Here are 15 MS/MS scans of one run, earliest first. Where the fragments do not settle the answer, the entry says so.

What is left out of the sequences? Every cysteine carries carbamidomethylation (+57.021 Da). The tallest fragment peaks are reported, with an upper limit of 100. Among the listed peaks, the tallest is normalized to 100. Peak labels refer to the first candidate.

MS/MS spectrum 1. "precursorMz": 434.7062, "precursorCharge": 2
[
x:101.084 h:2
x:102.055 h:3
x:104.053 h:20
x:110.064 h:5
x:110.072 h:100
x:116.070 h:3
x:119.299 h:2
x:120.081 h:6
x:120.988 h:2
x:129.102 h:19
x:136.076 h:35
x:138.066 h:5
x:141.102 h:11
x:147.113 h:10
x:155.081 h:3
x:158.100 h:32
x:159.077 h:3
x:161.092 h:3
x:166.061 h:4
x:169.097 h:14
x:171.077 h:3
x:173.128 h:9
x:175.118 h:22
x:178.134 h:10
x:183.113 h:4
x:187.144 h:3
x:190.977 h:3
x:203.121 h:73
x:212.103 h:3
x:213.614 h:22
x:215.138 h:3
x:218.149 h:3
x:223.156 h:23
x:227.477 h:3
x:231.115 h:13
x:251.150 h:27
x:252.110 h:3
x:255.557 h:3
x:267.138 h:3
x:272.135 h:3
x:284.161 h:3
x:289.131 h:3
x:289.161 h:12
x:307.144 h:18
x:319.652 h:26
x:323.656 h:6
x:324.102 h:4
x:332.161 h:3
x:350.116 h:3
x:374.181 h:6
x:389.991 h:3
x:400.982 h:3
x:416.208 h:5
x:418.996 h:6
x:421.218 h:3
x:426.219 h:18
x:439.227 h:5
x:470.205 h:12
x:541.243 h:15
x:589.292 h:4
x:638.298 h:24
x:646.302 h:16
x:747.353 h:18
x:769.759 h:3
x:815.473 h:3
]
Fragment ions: 104.053 [immonium M] | 129.102 [y1-H2O] | 136.076 [immonium Y] | 147.113 [y1] | 203.121 [a2] | 231.115 [b2] | 289.131 [y2-H2O] | 307.144 [y2] | 319.652 [y5 2+] | 332.161 [int(PAY)] | 470.205 [y3] | 541.243 [y4] | 638.298 [y5]
Potential peptides: {"MVPAYCK": "98%"}
PTMs: only the fixed ones; Calculated mass: 867.3983 Da; Mass error: -0.5 ppm; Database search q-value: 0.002; Termini: one end was not made by the enzyme; Stretches of unproven order: M1-V2

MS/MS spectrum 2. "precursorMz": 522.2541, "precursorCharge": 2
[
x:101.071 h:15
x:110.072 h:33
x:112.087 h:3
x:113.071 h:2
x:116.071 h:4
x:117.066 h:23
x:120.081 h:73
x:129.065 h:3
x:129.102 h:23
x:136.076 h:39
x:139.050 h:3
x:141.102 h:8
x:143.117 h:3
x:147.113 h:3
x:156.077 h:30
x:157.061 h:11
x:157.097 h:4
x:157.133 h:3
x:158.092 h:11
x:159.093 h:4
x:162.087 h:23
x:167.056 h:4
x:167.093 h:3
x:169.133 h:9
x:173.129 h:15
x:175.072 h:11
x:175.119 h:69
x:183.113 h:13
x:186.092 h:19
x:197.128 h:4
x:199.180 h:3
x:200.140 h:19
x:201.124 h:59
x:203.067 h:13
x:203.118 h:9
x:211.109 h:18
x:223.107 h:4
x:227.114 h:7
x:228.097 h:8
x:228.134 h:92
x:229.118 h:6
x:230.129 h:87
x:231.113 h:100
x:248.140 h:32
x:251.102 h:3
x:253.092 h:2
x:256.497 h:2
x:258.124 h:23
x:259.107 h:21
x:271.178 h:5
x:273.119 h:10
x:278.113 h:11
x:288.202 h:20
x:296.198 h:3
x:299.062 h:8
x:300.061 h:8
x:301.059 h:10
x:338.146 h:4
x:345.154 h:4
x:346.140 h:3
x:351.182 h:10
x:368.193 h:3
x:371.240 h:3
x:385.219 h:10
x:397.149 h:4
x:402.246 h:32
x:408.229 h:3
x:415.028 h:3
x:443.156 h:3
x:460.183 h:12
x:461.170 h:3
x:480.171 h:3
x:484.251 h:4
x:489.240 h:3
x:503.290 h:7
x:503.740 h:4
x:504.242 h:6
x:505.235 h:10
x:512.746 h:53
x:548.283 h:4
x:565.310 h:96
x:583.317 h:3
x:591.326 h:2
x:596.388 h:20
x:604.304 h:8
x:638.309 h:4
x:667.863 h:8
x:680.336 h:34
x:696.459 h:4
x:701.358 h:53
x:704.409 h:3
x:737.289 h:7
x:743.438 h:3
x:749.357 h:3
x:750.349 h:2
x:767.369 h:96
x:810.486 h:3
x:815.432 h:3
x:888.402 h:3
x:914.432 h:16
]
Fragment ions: 101.071 [a1] | 112.087 [immonium R-NH3] | 120.081 [immonium F] | 136.076 [immonium Y] | 158.092 [y1-NH3] | 175.072 [int(SD-CO)] | 175.119 [y1] | 200.140 [int(NI-CO)] | 203.067 [int(SD)] | 228.134 [int(NI)] | 248.140 [a2] | 258.124 [b2-H2O] | 259.107 [b2-NH3] | 271.178 [y2-NH3] | 278.113 [int(YN)] | 288.202 [y2] | 345.154 [b3-H2O] | 346.140 [b3-NH3] | 385.219 [y3-NH3] | 402.246 [y3] | 460.183 [b4-H2O] | 461.170 [b4-NH3] | 480.171 [int(SDYN)] | 512.746 [precursor-H2O 2+] | 548.283 [y4-NH3] | 565.310 [y4] | 680.336 [y5] | 737.289 [b6-H2O] | 749.357 [y6-H2O] | 750.349 [y6-NH3] | 767.369 [y6] | 914.432 [y7]
Potential peptides: {"QFSDYNIR picked at isotope +1": "99%"}
PTMs: none; Calculated mass: 1041.4880 Da; Stretches of unproven order: none

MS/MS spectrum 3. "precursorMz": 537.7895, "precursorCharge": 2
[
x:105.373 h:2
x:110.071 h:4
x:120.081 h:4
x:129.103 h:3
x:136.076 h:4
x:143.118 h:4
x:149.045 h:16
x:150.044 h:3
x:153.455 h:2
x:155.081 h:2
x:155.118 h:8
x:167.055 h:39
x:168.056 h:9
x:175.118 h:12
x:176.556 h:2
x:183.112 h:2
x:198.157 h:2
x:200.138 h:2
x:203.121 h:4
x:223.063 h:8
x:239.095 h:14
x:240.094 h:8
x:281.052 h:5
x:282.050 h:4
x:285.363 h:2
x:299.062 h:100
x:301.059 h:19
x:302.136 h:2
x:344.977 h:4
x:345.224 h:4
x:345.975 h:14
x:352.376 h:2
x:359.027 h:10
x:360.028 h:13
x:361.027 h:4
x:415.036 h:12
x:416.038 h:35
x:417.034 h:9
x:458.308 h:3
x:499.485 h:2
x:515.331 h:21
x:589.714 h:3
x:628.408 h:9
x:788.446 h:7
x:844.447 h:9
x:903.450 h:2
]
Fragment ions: 175.118 [y1] | 345.224 [y3] | 458.308 [y4] | 515.331 [y5] | 628.408 [y6] | 788.446 [y7]
Potential peptides: {"AGGTCLGLVAR": "90%"}
PTMs: only the fixed ones; Calculated mass: 1073.5652 Da; Mass error: -0.7 ppm; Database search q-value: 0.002; Termini: one end was not made by the enzyme; Stretches of unproven order: A1-T4, V9-A10

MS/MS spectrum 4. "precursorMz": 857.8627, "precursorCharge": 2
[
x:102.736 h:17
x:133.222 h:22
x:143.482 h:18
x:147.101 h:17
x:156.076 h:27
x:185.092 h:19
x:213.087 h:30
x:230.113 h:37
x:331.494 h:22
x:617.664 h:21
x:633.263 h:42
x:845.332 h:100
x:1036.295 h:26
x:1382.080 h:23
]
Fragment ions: 156.076 [y1] | 185.092 [a2] | 213.087 [b2] | 633.263 [y5] | 845.332 [y7]
Potential peptides: {"DPLNDTDVPDGYQEH": "90%"}
PTMs: none; Calculated mass: 1713.7118 Da; Mass error: -0.6 ppm; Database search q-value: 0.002; Termini: one end was not made by the enzyme; Stretches of unproven order: D1-P2, L3-V8, P9-D10, G11-E14

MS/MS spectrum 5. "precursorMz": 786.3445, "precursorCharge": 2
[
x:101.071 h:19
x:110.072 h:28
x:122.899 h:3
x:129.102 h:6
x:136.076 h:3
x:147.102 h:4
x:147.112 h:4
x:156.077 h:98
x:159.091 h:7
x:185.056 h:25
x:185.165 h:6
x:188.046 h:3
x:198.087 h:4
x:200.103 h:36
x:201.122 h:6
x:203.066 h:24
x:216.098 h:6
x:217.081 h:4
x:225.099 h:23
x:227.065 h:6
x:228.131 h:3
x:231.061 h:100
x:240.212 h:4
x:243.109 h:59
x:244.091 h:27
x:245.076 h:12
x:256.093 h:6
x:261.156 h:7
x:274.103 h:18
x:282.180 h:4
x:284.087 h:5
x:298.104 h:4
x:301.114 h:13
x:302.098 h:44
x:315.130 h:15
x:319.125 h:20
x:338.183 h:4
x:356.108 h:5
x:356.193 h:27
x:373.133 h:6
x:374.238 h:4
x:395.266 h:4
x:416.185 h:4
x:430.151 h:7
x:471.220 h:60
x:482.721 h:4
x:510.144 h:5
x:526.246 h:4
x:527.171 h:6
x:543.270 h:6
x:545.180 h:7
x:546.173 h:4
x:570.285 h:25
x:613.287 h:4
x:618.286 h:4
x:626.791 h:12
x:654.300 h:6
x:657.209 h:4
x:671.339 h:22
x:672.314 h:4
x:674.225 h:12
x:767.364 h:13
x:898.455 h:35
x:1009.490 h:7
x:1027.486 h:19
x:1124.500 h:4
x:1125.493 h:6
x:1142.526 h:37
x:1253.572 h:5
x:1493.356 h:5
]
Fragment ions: 101.071 [immonium Q] | 110.072 [immonium H] | 156.077 [y1] | 198.087 [int(NT-H2O)] | 200.103 [int(AQ)] | 201.122 [int(TV)] | 203.066 [a2] | 216.098 [int(NT)] | 217.081 [int(DE-CO)] | 225.099 [y2-H2O] | 227.065 [int(DE-H2O)] | 231.061 [b2] | 243.109 [y2] | 244.091 [int(QD)] | 245.076 [int(DE)] | 274.103 [a3] | 284.087 [b3-H2O] | 302.098 [b3] | 315.130 [int(DAQ)] | 338.183 [y3-H2O] | 356.193 [y3] | 373.133 [int(QDE)] | 430.151 [b4] | 471.220 [y4] | 527.171 [b5-H2O] | 545.180 [b5] | 570.285 [y5] | 626.791 [y11-H2O 2+] | 657.209 [b6-NH3] | 671.339 [y6] | 674.225 [b6] | 767.364 [y7-H2O] | 898.455 [y8] | 1009.490 [y9-H2O] | 1027.486 [y9] | 1124.500 [y10-H2O] | 1125.493 [y10-NH3] | 1142.526 [y10] | 1253.572 [y11-NH3]
Potential peptides: {"DDAQDEINTVDLSH": "99%"}
PTMs: none; Calculated mass: 1570.6747 Da; Mass error: -0.2 ppm; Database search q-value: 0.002; Termini: one end was not made by the enzyme; Stretches of unproven order: I7-N8

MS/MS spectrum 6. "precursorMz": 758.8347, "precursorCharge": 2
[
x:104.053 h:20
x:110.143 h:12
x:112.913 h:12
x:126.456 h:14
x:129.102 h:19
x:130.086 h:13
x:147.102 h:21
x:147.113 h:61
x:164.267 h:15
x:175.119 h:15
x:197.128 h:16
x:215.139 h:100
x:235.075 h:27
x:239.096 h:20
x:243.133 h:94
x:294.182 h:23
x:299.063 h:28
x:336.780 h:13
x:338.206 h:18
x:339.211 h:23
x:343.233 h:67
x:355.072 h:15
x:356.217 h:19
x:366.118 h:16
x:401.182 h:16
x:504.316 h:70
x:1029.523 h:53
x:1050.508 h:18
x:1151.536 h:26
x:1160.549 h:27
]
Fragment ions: 104.053 [immonium M] | 129.102 [y1-H2O] | 130.086 [y1-NH3] | 147.113 [y1] | 235.075 [b2] | 294.182 [y2] | 366.118 [b3] | 504.316 [y4] | 1050.508 [y9] | 1151.536 [y10]
Potential peptides: {"M[+15.9949]SMTSCGNQPLFK": "90%", "MSM[+15.9949]TSCGNQPLFK": "10%"}
The site of the modification is ambiguous.
PTMs: oxidation on M1; Calculated mass: 1515.6520 Da; Mass error: +1.9 ppm; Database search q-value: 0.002; Termini: one end was not made by the enzyme; Stretches of unproven order: M1-S2, S5-Q9, P10-L11

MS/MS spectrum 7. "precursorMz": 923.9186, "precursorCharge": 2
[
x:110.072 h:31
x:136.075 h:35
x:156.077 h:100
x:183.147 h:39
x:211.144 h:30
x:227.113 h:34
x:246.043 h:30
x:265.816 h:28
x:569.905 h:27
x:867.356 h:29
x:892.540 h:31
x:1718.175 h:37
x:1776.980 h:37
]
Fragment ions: 110.072 [immonium H] | 136.075 [immonium Y] | 156.077 [y1] | 183.147 [a2] | 211.144 [b2] | 227.113 [y2]
Potential peptides: {"LPPYPATVNDEEMYAH": "60%", "other": "40%"}

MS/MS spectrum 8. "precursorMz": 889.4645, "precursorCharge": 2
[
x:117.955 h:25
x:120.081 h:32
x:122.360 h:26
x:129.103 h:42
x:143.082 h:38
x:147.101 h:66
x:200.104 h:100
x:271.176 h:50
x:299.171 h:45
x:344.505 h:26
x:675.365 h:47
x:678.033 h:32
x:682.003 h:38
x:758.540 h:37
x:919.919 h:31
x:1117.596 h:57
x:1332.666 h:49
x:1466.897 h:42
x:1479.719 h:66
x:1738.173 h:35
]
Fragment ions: 120.081 [immonium F] | 143.082 [b2] | 200.104 [b3] | 271.176 [a4] | 299.171 [b4] | 675.365 [y6] | 1117.596 [y10] | 1332.666 [y12]
Potential peptides: {"AAGVFTNNLNTANTLTR": "90%"}
PTMs: none; Calculated mass: 1776.9119 Da; Mass error: +1.5 ppm; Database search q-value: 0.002; Termini: one end was not made by the enzyme; Stretches of unproven order: T6-N7, N8-T11, A12-R17

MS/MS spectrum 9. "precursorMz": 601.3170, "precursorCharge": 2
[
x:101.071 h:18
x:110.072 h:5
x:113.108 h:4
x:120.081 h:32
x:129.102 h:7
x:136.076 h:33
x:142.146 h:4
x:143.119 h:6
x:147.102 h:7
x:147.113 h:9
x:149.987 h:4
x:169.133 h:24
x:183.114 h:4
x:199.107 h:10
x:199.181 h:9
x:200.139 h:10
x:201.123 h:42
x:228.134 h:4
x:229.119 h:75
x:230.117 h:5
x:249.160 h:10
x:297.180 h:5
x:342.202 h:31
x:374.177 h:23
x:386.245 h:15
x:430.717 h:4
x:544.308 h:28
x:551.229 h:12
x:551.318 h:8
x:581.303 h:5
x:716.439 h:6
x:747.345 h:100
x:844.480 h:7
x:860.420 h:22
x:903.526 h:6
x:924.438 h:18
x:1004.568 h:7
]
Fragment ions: 201.123 [a2] | 229.119 [b2] | 342.202 [b3] | 374.177 [y6 2+] | 430.717 [y7 2+] | 551.229 [y4] | 747.345 [y6]
Potential peptides: {"DLILPVSECR": "70%", "other": "30%"}

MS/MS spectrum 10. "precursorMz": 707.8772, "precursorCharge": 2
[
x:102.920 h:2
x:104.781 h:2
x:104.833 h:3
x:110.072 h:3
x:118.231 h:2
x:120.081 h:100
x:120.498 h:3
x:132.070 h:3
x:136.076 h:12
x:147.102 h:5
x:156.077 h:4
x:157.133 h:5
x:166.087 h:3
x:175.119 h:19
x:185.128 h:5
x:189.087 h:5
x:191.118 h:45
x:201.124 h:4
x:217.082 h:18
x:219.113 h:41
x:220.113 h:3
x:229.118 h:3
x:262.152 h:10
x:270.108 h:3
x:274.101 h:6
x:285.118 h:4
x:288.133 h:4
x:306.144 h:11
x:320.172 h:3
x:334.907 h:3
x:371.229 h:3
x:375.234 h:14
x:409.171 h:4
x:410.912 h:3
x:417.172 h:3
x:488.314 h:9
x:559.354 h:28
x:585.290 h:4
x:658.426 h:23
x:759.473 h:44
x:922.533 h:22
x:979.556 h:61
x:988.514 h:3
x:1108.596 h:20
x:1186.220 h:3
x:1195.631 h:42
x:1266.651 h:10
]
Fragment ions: 120.081 [immonium F] | 136.076 [immonium Y] | 157.133 [int(AI-CO)] | 175.119 [y1] | 185.128 [int(AI)] | 189.087 [int(SE-CO)] | 191.118 [a2] | 201.124 [int(TV)] | 217.082 [int(SE)] | 219.113 [b2] | 262.152 [y2] | 274.101 [int(SEG)] | 288.133 [b3-H2O] | 306.144 [b3] | 371.229 [y7-H2O 2+] | 375.234 [y3] | 417.172 [b4-H2O] | 488.314 [y4] | 559.354 [y5] | 658.426 [y6] | 759.473 [y7] | 922.533 [y8] | 979.556 [y9] | 1108.596 [y10] | 1195.631 [y11] | 1266.651 [y12]
Potential peptides: {"FASEGYTVAILSR picked at isotope +1": "99%"}
PTMs: none; Calculated mass: 1412.7300 Da; Stretches of unproven order: none

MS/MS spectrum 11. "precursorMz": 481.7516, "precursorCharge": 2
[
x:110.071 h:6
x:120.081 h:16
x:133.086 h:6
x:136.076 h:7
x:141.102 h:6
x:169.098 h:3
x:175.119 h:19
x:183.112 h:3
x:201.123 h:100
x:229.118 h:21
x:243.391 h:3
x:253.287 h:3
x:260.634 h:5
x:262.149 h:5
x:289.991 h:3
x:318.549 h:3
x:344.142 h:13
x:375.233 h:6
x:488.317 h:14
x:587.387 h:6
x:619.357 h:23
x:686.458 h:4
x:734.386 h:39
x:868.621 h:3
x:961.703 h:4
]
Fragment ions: 175.119 [y1] | 201.123 [a2] | 229.118 [b2] | 262.149 [y2] | 344.142 [b3] | 375.233 [y3] | 488.317 [y4] | 619.357 [y5] | 734.386 [y6]
Potential peptides: {"DLDMLLSR": "99%"}
PTMs: none; Calculated mass: 961.4903 Da; Mass error: -1.7 ppm; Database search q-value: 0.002; Stretches of unproven order: D1-L2

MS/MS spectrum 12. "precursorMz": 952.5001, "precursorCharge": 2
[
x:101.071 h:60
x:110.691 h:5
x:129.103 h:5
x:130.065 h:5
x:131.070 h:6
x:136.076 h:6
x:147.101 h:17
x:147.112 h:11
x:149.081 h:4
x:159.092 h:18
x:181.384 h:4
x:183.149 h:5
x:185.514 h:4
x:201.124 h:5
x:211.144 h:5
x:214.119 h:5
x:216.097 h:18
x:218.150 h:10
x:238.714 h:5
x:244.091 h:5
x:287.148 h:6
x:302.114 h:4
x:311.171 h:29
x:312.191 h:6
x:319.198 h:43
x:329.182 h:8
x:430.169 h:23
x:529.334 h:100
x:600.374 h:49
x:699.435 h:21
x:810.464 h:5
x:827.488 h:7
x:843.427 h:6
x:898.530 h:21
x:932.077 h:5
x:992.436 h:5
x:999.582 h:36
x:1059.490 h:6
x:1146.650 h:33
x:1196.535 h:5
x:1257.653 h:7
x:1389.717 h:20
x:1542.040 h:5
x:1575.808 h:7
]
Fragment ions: 101.071 [immonium Q] | 129.103 [y1-H2O] | 147.112 [y1] | 159.092 [immonium W] | 183.149 [int(PI-CO)] | 201.124 [b2] | 211.144 [int(PI)] | 216.097 [int(SQ)] | 218.150 [y2] | 244.091 [int(DQ)] | 302.114 [int(WD)] | 311.171 [b3-H2O] | 312.191 [int(PIT)] | 319.198 [y3] | 329.182 [b3] | 430.169 [int(QWD)] | 529.334 [y5] | 600.374 [y6] | 699.435 [y7] | 810.464 [y8-NH3] | 827.488 [y8] | 843.427 [y15-H2O 2+] | 898.530 [y9] | 999.582 [y10] | 1059.490 [b9-H2O] | 1146.650 [y11] | 1389.717 [y13] | 1575.808 [y14]
Potential peptides: {"ISQWDQFTAQVAPITAK": "99%"}
PTMs: none; Calculated mass: 1902.9840 Da; Mass error: +0.9 ppm; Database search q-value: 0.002; Termini: one end was not made by the enzyme; Stretches of unproven order: I1-S2, D5-Q6, P13-I14

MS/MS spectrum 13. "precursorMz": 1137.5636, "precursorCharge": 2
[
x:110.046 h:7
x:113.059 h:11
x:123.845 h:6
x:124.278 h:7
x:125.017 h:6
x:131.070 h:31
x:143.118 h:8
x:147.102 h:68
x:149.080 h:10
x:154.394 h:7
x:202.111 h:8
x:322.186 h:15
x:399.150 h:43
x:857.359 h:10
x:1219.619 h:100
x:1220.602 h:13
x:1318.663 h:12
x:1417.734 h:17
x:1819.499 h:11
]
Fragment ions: 322.186 [y2] | 857.359 [b8] | 1219.619 [y11] | 1318.663 [y12] | 1417.734 [y13]
Potential peptides: {"DMPDADIVVVPVGTPVTMDFR": "60%", "other": "40%"}

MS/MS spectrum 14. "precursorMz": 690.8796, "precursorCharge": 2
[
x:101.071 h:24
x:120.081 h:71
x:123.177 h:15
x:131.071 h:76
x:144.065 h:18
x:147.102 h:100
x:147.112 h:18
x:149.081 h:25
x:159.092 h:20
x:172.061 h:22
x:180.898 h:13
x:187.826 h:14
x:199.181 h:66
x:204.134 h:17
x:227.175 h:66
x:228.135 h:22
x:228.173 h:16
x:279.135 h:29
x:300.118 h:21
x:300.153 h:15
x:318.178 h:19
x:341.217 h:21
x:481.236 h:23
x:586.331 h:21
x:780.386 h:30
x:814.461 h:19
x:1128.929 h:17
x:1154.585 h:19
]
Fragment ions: 120.081 [immonium F] | 147.112 [y1] | 199.181 [a2] | 204.134 [y2] | 227.175 [b2] | 228.135 [int(LN)] | 300.153 [int(LDA)] | 318.178 [y3] | 341.217 [b3] | 481.236 [y4] | 780.386 [y7] | 1154.585 [y10]
Potential peptides: {"ILNFLDALYNGK": "99%"}
PTMs: none; Calculated mass: 1379.7449 Da; Mass error: -0.2 ppm; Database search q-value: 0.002; Termini: one end was not made by the enzyme; Stretches of unproven order: F4-L5, D6-L8

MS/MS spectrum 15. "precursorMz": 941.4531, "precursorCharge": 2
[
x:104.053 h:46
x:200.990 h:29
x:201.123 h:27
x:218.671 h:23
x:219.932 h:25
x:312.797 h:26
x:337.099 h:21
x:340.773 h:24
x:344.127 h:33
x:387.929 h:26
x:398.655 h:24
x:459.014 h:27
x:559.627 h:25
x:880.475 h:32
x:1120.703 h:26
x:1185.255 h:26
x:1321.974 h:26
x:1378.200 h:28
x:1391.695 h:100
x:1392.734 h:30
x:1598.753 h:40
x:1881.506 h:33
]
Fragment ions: 104.053 [immonium M] | 344.127 [b3] | 880.475 [y8] | 1391.695 [y12]
Potential peptides: {"DPMFPWLDAYFPVAGR": "60%", "other": "40%"}

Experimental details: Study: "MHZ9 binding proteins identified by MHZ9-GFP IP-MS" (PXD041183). The sample was sourced from Oryza sativa. Sample details: material: etiolated seedlings; treatment: ethylene; dose: 10 μL/L; time: 8 h ethylene, 2-day-old seedlings; extract: GFP-Trap immunoprecipitation. The protease here was trypsin. For these measurements the instrument was Q Exactive.